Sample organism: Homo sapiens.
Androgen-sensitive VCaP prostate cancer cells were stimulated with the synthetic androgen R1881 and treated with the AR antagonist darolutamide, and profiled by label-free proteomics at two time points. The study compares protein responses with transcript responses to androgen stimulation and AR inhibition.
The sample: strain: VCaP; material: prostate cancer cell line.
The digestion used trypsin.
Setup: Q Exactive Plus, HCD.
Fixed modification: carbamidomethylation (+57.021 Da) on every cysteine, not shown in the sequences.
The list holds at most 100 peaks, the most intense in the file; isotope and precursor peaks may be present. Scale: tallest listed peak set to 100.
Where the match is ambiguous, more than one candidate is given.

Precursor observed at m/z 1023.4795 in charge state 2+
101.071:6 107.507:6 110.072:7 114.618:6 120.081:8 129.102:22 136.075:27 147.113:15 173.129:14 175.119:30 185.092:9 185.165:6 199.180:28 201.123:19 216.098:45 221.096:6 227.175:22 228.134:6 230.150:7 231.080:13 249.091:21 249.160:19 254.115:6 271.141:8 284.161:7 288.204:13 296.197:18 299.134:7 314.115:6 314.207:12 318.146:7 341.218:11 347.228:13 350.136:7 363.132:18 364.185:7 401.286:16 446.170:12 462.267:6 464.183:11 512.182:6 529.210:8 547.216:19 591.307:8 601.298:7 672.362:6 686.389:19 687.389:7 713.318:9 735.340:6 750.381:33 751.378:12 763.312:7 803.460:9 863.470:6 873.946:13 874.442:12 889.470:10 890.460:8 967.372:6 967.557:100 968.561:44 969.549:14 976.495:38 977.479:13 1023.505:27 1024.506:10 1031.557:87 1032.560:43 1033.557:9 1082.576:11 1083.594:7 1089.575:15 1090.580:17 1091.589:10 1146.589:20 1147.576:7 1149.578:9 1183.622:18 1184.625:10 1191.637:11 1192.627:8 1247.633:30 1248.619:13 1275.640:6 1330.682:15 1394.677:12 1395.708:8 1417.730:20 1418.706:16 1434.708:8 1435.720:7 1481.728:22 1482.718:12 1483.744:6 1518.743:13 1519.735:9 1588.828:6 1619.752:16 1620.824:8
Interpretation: SQM(ox)TTSFTDPAISM(ox)DLLR
Match confidence: almost certain, 99%
Alternative assignments: none close
Formula: C85H140N22O32S2
Precursor error: -0.0 ppm
Share of listed intensity explained: 42%
Bonds covered: 12 of 17
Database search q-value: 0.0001
Source protein: Deoxynucleotidyltransferase terminal-interacting protein 1 (DNTTIP1, Q9H147)
Protein's organism: Homo sapiens
Annotation:
967.56 → y9-CH4SO
1031.56 → y9
216.10 → b2
968.56 → y9-CH4SO 13C
1032.56 → y9 13C
750.38 → y6
175.12 → y1
1247.63 → y11
1481.73 → y13
1417.73 → y13-CH4SO
1146.59 → y10
547.22 → b5-H2O
363.13 → b3
401.29 → y3
288.20 → y2
751.38 → y6 13C
446.17 → b4-H2O
464.18 → b4
1033.56 → y9 13C2
120.08 → imm F
350.14 → internal M(ox)TT
299.13 → b3-CH4SO
101.07 → imm Q
863.47 → y7